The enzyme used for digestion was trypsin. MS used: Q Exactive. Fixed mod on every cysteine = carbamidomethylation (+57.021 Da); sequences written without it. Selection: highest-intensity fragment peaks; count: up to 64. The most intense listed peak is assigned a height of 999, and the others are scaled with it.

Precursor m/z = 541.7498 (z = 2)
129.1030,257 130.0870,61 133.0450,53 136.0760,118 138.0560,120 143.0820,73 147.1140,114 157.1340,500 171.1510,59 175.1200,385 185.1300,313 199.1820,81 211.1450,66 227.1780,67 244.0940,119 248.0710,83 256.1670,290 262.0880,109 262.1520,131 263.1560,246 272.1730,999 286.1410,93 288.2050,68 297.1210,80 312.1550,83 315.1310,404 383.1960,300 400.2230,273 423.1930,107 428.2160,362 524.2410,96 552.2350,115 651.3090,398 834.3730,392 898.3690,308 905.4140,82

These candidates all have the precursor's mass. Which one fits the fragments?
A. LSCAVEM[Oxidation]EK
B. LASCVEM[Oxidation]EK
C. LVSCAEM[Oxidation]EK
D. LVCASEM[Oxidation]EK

B, i.e. LASCVEM[Oxidation]EK.

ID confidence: 99%
Ion assignments:
y1-H2O: 129.1030
y1-NH3: 130.0870
C(cam) immonium: 133.0450
y1: 147.1140
a2: 157.1340
b2: 185.1300
y3: 423.1930
y4: 552.2350
y5: 651.3090
y7-CH4SO: 834.3730
y7: 898.3690
y8-CH4SO: 905.4140